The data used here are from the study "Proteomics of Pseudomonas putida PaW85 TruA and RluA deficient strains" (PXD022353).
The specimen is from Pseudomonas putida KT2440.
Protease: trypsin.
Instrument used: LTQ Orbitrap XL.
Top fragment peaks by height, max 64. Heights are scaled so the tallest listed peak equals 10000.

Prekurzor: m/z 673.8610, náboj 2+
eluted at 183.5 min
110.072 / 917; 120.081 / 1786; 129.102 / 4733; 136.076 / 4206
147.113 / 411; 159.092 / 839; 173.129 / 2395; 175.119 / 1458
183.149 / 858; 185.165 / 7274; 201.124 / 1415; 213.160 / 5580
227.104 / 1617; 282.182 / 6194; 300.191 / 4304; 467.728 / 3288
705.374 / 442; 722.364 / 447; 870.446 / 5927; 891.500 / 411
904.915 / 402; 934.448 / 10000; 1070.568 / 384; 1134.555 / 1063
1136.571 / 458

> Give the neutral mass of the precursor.
1345.707 Da, from (m/z − 1.00728) × 2.

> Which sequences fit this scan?
LVSIPDTLM(ox)WR, probability 98%

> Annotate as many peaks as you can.
m/z 159.092: imm(W)
m/z 173.129: int SI-CO
m/z 175.119: y1
m/z 185.165: a2
m/z 201.124: int SI
m/z 213.160: b2
m/z 282.182: b3-H2O
m/z 300.191: b3
m/z 467.728: y7++
m/z 722.364: y5
m/z 870.446: y7-CH4SO
m/z 934.448: y7
m/z 1070.568: y9-CH4SO
m/z 1134.555: y9